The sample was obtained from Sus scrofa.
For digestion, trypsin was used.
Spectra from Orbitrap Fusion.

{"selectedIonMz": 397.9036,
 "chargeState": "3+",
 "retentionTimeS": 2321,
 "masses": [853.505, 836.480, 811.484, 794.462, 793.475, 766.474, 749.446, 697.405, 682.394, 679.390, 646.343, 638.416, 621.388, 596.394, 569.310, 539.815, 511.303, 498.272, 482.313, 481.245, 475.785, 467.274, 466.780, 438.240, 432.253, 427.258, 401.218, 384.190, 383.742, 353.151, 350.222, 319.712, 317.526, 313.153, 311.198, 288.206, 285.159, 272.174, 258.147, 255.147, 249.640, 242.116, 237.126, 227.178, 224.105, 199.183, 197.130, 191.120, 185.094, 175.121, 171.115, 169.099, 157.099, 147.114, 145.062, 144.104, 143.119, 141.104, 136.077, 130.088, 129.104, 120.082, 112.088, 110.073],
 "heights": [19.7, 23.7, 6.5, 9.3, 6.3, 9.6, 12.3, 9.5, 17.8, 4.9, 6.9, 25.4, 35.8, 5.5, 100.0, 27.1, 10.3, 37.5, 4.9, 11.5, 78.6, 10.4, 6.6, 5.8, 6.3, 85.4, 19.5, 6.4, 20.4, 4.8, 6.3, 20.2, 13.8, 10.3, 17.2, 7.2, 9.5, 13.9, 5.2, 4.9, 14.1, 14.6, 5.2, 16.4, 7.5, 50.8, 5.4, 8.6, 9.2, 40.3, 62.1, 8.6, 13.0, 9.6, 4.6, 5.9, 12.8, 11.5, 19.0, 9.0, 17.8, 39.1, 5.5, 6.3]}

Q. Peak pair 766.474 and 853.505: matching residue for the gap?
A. Gap of 87.031 observed, consistent with residue mass 87.032 for serine (S).

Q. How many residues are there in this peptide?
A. 12 amino acid residues.

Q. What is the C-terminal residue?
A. Residue: arginine (R).

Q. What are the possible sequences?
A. LGAPSGAPLRPR
Match probability: 0.99

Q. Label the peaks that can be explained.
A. 112.088 = imm(R-NH3) | 141.104 = int(AP-CO) | 143.119 = a2 | 145.062 = int(SG) | 157.099 = int(PS-CO) | 169.099 = int(AP) | 171.115 = b2 | 175.121 = y1 | 185.094 = int(PS) | 224.105 = int(PSG-H2O) | 242.116 = int(PSG) | 255.147 = y2-NH3 | 272.174 = y2 | 311.198 = y5-NH3²⁺ | 313.153 = int(GAPS) | 317.526 = y9³⁺ | 319.712 = y5²⁺ | 383.742 = y7²⁺ | 427.258 = y8²⁺ | 466.780 = y9-H2O²⁺ | 467.274 = y9-NH3²⁺ | 475.785 = y9²⁺ | 511.303 = y10²⁺ | 539.815 = y11²⁺ | 621.388 = y5-NH3 | 638.416 = y5 | 749.446 = y7-NH3 | 766.474 = y7 | 836.480 = y8-NH3 | 853.505 = y8